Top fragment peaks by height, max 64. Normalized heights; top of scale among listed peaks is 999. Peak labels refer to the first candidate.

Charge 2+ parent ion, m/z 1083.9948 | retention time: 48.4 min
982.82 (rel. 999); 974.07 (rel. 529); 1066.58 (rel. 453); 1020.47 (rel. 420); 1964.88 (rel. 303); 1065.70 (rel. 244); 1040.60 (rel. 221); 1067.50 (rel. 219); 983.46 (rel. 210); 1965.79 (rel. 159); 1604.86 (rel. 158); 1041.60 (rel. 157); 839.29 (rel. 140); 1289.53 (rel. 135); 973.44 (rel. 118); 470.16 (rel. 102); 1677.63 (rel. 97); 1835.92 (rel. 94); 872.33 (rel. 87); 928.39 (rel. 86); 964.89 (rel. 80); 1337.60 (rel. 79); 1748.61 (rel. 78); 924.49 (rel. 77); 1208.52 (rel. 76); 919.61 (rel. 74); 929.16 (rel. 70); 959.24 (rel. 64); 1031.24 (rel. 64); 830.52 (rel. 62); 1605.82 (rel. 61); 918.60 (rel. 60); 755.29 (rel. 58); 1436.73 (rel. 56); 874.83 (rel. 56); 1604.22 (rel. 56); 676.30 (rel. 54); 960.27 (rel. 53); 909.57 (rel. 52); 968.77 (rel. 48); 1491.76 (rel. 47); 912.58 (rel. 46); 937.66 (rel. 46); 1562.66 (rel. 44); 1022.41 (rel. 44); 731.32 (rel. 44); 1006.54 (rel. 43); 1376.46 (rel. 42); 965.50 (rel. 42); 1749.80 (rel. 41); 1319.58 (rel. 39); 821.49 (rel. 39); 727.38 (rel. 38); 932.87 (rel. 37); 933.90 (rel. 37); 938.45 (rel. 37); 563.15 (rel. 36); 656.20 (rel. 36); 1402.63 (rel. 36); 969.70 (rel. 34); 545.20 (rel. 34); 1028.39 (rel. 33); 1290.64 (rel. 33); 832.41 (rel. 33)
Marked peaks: 545.20 = b5-H2O; 563.15 = b5; 676.30 = y7; 731.32 = b7; 839.29 = b16 2+; 974.07 = b19-H2O 2+; 982.82 = b19 2+; 1208.52 = y12; 1289.53 = b12; 1290.64 = b12 iso1; 1319.58 = y13-H2O; 1337.60 = y13; 1376.46 = b13; 1436.73 = y14; 1491.76 = b14; 1562.66 = b15; 1604.86 = y16; 1605.82 = y16 iso1; 1677.63 = b16; 1748.61 = b17; 1749.80 = b17 iso1; 1835.92 = b18; 1964.88 = b19; 1965.79 = b19 iso1
Shortlist:
* VSDC(+57.02)TPAVEK(+6.02)PVSDADASEPS	0.99
Formula: C82[13C]6H141N23O38S
Precursor mass error: +1.0 ppm
Matched intensity: 47%
Cleavages seen: 12 of 20
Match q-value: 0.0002
Taxon: Mus musculus
Measured neutral mass: 2165.975 Da
Stretches of unproven order: V1-T5, P6-A7, K10-V12, P20-S21

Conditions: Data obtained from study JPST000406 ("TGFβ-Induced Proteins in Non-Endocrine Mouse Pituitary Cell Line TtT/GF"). The sample was taken from Mus musculus. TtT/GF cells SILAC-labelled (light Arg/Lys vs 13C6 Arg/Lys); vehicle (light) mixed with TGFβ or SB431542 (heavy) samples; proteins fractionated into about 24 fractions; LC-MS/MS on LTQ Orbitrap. Sample conditions: strain: TtT/GF; material: cultured cells; silac mix: vehicle (light) and SB431542 TGFβ receptor I inhibitor (heavy); fraction: fraction 1. The enzyme used for digestion was trypsin. Acquired on LTQ Orbitrap. MS2 resolution: low (0.5 m/z tolerance).